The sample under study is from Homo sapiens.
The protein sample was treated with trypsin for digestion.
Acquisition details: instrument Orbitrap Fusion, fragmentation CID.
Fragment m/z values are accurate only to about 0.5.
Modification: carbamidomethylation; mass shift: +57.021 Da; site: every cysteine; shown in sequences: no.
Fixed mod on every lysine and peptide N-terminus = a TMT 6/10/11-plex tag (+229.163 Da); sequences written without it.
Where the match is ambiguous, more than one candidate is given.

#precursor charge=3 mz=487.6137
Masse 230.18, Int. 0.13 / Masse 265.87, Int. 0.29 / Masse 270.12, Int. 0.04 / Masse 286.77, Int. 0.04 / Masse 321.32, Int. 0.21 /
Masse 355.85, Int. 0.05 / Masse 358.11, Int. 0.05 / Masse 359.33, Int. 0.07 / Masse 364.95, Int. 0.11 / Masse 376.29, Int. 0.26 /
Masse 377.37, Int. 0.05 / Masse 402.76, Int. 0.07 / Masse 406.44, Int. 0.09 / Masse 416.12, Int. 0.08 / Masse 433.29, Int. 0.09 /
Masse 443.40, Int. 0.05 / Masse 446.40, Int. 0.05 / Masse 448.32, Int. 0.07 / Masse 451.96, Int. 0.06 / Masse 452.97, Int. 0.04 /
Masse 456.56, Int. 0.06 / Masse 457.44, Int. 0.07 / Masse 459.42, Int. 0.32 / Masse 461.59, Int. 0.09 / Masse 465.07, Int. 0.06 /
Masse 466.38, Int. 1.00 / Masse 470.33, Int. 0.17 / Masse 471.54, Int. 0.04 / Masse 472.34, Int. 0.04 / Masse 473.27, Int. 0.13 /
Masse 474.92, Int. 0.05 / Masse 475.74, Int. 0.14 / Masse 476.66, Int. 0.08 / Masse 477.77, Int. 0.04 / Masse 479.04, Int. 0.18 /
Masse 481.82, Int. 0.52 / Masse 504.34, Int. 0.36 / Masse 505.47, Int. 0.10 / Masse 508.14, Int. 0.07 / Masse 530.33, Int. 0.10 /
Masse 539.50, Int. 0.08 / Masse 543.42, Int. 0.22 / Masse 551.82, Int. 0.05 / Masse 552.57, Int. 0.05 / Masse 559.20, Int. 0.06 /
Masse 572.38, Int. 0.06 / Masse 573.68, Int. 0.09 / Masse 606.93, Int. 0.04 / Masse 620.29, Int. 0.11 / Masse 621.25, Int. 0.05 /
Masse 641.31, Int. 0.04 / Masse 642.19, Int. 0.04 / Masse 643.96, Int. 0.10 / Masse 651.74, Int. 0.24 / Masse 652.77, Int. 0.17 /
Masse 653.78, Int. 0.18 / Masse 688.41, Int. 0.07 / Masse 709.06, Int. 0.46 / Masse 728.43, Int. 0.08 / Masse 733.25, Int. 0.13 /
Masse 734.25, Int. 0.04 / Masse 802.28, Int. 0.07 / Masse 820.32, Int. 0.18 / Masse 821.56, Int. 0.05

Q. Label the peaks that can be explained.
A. 321.32 -> y3++, 364.95 -> y4++, 376.29 -> y1+, 377.37 -> y1+ M+1, 470.33 -> b6-H2O++, 473.27 -> b2+, 481.82 -> precursor-H2O+++, 504.34 -> y2+, 505.47 -> y2+ M+1, 543.42 -> b7++, 551.82 -> y7++, 620.29 -> b3+, 621.25 -> b3+ M+1, 641.31 -> y3+, 728.43 -> y4+, 733.25 -> b4+, 734.25 -> b4+ M+1, 820.32 -> b5+

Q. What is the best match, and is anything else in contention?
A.
* ENFLSHQK | 99%